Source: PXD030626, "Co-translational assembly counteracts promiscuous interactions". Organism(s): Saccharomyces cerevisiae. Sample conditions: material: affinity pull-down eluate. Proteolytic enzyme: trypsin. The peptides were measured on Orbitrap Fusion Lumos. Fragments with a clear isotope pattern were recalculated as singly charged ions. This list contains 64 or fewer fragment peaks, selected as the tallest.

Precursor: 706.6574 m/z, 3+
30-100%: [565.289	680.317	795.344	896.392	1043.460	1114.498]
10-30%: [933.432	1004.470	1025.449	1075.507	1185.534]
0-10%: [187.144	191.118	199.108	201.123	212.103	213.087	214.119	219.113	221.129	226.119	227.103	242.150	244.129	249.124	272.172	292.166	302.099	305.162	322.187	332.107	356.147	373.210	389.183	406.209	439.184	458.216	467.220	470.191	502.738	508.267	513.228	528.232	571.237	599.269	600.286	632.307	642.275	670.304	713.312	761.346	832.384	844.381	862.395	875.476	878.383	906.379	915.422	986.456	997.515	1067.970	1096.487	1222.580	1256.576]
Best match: YKNPEETAAAFTDDGWFR (99%)
Formula: C96H132N24O31
Calculated monoisotopic mass: 2116.9490 Da
Precursor error: +0.6 ppm
Cleavages seen: 14 of 17
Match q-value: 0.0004
From protein: Long-chain-fatty-acid--CoA ligase 4 (FAA4, P47912)
Position in protein: 514-531
Species: Saccharomyces cerevisiae
Precursor neutral mass: 2116.950 Da
Marked peaks:
mz,ion
322.19,y2
508.27,y3
565.29,y4
680.32,y5
795.34,y6
896.39,y7
1043.46,y8
1114.50,y9
1185.53,y10
1256.58,y11
292.17,b2
406.21,b3
632.31,b5
761.35,b6
862.40,b7
933.43,b8
467.22,b8(2+)
1004.47,b9
502.74,b9(2+)
1075.51,b10
1222.58,b11
305.16,y2-NH3
878.38,y7-H2O
1025.45,y8-H2O
513.23,y8-H2O(2+)
1096.49,y9-H2O
670.30,y12-H2O(2+)
389.18,b3-NH3
844.38,b7-H2O
915.42,b8-H2O
458.22,b8-H2O(2+)
986.46,b9-H2O
191.12,int. AF-CO
199.11,int. PE-CO
212.10,int. NP
214.12,int. AAA
219.11,int. AF
221.13,int. FT-CO
226.12,int. TAA-H2O
227.10,int. PE
244.13,int. TAA
249.12,int. FT
332.11,int. TDD
356.15,int. PEE
470.19,int. NPEE
528.23,int. PEETA
599.27,int. PEETAA